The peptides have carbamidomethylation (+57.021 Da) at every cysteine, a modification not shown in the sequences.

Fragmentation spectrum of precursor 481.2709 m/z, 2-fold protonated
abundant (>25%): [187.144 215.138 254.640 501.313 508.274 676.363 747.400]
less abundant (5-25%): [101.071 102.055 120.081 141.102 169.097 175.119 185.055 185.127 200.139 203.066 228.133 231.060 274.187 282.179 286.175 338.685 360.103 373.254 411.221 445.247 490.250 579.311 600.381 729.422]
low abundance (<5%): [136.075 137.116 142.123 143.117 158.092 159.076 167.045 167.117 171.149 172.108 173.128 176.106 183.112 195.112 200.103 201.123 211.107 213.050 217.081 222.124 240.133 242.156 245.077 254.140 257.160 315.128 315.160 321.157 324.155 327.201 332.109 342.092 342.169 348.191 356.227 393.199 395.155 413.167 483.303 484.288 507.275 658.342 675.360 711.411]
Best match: TLAPAPPER(+10) [confident]
Modifications: a heavy SILAC label on R9 | Formula: C36[13C]6H70N8[15N]4O13 | Monoisotopic mass: 960.5268 Da | Error: +0.5 ppm | Matched intensity: 62% | Protein match: Isoform 4 of Treacle protein (TCOF1, Q13428-4) | Precursor neutral mass: 960.527 Da | Stretches of unproven order: T1-L2, P7-E8
Ions assigned:
102.06 → imm E
141.10 → internal AP-CO
167.12 → y1-H2O
169.10 → internal AP
185.13 → y1
187.14 → a2
195.11 → internal PP
215.14 → b2
240.13 → internal APA
254.64 → y4^2
282.18 → internal LAP
286.18 → b3
324.16 → internal PPE
338.69 → y6^2
411.22 → y3
508.27 → y4
579.31 → y5
676.36 → y6
747.40 → y7

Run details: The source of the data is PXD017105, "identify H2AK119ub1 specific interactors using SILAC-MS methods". The sample was prepared from Homo sapiens. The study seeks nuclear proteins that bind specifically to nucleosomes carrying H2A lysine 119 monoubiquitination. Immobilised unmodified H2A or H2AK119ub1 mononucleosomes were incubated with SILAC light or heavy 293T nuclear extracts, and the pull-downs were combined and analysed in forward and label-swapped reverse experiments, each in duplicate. Sample details: strain: HEK293T; material: nuclear extract pull-down; extract: mononucleosome pull-down, in-gel digest; bait: H2AK119ub1 mononucleosome and unmodified H2A mononucleosome mixed. Enzymatic digestion was performed using trypsin. Acquired on Q Exactive with HCD.